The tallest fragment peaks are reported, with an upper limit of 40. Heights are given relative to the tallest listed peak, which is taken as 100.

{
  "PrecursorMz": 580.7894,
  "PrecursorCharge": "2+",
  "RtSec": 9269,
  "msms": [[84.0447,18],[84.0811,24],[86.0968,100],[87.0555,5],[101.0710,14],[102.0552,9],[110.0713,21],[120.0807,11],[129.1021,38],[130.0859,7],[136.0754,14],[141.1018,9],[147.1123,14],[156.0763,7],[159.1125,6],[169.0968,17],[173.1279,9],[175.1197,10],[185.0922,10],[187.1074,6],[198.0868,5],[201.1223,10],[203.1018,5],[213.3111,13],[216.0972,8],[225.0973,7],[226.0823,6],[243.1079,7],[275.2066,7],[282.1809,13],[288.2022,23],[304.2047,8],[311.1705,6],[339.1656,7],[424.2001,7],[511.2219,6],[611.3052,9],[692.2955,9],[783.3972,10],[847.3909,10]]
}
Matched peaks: 692.30 [y6]; 243.11 [b2]; 225.10 [b2-H2O]; 226.08 [b2-NH3]; 339.17 [b3-NH3]; 101.07 [a1]; 84.04 [imm Q-NH3]; 86.10 [imm L/I]; 87.06 [imm N]; 110.07 [imm H]; 136.08 [imm Y]
Possible peptides:
* QNLLSQSHAY (prob. 55%)
Precursor neutral mass: 1159.564 Da

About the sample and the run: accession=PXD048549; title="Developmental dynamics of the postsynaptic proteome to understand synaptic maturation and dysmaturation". Species listed for the study: Callithrix jacchus and Mus musculus. Recorded for this sample: health: normal; time: adult; extract: postsynaptic density fraction. Proteolytic enzyme: trypsin. Instrument and fragmentation method: Q Exactive HF-X, HCD.